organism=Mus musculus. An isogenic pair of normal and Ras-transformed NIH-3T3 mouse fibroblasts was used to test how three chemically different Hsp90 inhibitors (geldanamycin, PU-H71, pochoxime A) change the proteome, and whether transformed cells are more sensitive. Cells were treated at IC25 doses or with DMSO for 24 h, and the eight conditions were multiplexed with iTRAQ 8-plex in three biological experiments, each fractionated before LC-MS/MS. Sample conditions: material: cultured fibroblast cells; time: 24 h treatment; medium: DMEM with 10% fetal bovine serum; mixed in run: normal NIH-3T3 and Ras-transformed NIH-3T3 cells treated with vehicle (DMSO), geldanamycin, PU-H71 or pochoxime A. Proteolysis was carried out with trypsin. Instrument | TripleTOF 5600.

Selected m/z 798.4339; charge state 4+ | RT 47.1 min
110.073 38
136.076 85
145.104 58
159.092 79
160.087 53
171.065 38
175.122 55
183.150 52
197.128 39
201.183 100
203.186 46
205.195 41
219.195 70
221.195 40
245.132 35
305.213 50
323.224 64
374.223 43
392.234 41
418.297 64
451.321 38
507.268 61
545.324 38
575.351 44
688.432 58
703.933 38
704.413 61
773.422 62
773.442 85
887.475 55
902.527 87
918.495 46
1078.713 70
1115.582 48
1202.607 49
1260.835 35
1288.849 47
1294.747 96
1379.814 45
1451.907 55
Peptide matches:
* [iTRAQ8plex]-IK[iTRAQ8plex]VEPLYYWQQSEDDLTVTVR | very likely, 90%
Monoisotopic mass: 3189.7171 Da
Explained intensity: 30%
Bond coverage: 8 of 20
From protein: NudC domain-containing protein 1 (Nudcd1, Q6PIP5)
Location: 271-291
Fragment assignments:
136.076 Y immonium
159.092 W immonium
175.122 y(1)
305.213 whole tag
418.297 b(1)
575.351 y(5)
688.432 y(6)
918.495 y(8)
1078.713 b(4)
1288.849 b(6)
1451.907 b(7)